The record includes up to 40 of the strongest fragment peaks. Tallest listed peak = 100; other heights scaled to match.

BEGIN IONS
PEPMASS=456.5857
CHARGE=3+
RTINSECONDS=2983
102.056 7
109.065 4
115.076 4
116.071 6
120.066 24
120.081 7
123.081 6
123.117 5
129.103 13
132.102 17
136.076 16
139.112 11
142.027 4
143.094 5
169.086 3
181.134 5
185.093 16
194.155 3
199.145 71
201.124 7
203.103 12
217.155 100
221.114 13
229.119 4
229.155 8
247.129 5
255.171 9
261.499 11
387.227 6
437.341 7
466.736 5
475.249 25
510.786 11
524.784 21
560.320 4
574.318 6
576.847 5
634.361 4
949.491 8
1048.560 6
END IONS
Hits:
1. KFRGPFTDVVTT (confidence 90%)
Mods: none
Elemental formula: C63H98N16O18
Theoretical neutral mass: 1366.7245 Da
Precursor mass error: +7.9 ppm
Intensity explained: 27%
From protein: Vesicle-associated membrane protein-associated protein B (Vapb, Q9QY76)
Position in protein: 17-28
Taxon: Mus musculus
Neutral mass: 1366.735 Da
Annotation: {"y1-H2O": 102.056, "y1": 120.066, "imm. F": 120.081, "y2-H2O": 203.103, "y2": 221.114, "b8-NH3(2+)": 466.736, "b8(2+)": 475.249, "b9(2+)": 524.784, "b10(2+)": 574.318, "b8": 949.491, "b9": 1048.560}

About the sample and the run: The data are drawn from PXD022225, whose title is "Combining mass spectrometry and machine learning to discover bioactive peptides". The origin of the sample is Mus musculus. Recorded for this sample: material: brain; strain: C57BL/KS; genotype: Lepr db/+; health: lean control; time: age 15 weeks. Data were acquired on peptides that had not been treated with a protease. MS2 fragmentation method: HCD.